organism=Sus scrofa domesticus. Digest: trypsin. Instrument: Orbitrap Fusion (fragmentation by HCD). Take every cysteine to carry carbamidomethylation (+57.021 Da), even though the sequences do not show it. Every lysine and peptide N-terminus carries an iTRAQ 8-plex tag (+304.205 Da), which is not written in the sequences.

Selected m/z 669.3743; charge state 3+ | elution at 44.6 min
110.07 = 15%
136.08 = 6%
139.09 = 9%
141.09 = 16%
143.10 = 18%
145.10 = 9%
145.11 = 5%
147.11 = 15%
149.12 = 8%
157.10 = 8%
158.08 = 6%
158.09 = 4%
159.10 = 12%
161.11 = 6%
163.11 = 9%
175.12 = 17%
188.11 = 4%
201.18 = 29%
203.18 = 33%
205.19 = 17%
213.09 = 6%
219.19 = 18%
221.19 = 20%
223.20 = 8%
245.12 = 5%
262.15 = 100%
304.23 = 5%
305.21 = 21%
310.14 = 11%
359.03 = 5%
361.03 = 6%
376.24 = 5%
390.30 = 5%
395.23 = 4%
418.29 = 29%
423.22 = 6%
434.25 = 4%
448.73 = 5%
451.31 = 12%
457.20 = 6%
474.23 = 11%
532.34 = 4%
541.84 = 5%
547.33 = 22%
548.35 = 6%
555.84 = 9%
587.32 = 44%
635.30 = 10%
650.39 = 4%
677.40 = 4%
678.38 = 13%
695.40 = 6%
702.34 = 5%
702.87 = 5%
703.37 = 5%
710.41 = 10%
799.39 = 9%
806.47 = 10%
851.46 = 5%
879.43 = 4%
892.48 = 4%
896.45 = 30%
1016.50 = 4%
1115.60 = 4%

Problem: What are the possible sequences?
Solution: LEMKPPDIPDSR (confidence 0.99)

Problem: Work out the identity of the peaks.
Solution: 158.09 y1-NH3+, 175.12 y1+, 213.09 int PD, 245.12 y2-NH3+, 262.15 y2+, 310.14 int PPD, 390.30 a1+, 418.29 b1+, 423.22 int PPDI, 448.73 y8++, 457.20 y4-NH3+, 474.23 y4+, 547.33 b2+, 555.84 b4++, 587.32 y5+, 635.30 int PPDIPD, 650.39 a3+, 678.38 b3+, 702.34 y6+, 710.41 b7++, 799.39 y7+, 806.47 b9-H2O++, 879.43 y8-NH3+, 896.45 y8+

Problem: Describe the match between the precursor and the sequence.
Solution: The calculated value is m/z 669.3782, and the resulting error is -5.8 ppm.